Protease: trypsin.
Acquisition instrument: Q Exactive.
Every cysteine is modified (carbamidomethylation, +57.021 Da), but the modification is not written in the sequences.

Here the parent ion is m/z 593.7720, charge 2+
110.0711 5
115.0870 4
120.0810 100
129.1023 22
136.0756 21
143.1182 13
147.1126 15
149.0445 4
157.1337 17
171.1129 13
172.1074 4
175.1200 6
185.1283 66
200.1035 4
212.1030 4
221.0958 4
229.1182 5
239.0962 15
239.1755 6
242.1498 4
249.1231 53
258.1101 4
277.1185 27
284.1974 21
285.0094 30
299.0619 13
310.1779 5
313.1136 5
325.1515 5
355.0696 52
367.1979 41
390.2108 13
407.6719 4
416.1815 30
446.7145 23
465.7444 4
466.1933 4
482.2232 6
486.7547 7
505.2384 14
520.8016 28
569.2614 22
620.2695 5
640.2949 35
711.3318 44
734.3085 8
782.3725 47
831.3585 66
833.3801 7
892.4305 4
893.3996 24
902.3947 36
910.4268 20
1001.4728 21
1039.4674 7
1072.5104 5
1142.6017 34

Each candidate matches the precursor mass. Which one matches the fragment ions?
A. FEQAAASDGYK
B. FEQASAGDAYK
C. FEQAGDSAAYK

Result: A, FEQAAASDGYK. Counting the matched b and y ions gives 11 for A, 7 for B and 7 for C.

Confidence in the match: very strong, 99%
Fragment matches:
120.0810 imm(F)
129.1023 y1-H2O
136.0756 imm(Y)
147.1126 y1
172.1074 internal QA-CO
200.1035 internal QA
249.1231 a2
258.1101 internal EQ
277.1185 b2
310.1779 y2
367.1979 y3
446.7145 y9-H2O^2
482.2232 y4
569.2614 y5
640.2949 y6
711.3318 y7
782.3725 y8
893.3996 y9-NH3
910.4268 y9
1039.4674 y10
Likely interfering peptide: IAVAPNDDTNR, 2+, precursor 593.30. Ions: y1 175.1200, b2 185.1283, b3 284.1974, y3 390.2108, y4 505.2384, y6 734.3085, y7 831.3585, y8 902.3947